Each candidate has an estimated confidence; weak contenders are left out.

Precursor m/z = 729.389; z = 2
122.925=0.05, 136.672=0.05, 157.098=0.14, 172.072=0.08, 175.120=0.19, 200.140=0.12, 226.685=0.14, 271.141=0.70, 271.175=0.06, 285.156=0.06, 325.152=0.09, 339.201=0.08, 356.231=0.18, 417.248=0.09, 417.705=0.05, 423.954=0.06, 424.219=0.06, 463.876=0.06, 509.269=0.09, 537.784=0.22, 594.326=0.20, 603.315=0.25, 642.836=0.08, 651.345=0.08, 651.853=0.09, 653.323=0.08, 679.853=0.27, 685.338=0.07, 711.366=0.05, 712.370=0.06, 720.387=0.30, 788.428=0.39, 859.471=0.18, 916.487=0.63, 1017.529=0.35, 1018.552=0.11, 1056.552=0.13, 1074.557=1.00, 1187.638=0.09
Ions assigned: 175.120 [y1], 417.248 [y3], 603.315 [y5], 788.428 [y7], 859.471 [y8], 916.487 [y9], 1017.529 [y10], 509.269 [y10^2], 1074.557 [y11], 537.784 [y11^2], 1187.638 [y12], 594.326 [y12^2], 651.345 [y13^2], 679.853 [y14^2], 157.098 [b2], 271.141 [b3], 1056.552 [y11-H2O], 642.836 [y13-NH3^2], 424.219 [b5-NH3], 653.323 [b8-NH3], 720.387 [prec-H2O^2], 172.072 [internal-GN], 285.156 [internal-GNL]
Candidates, best first:
1) VGNLGTGAGKGELER | confident
Mods: none
Chemical formula: C60H104N20O22
Intensity explained: 81%
Cleavages seen: 11 of 14
Protein: Serine/arginine-rich splicing factor 7 (SRSF7, Q16629)
Protein's organism: Homo sapiens
Precursor neutral mass: 1456.763 Da
Order not shown by the fragments: G9-K10, G11-E12, L13-E14

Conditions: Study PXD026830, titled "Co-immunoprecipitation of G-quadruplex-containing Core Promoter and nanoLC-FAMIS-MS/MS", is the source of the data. The sample was sourced from Homo sapiens. For digestion, trypsin was used. Precursors were fragmented using HCD; instrument: Orbitrap Exploris 480.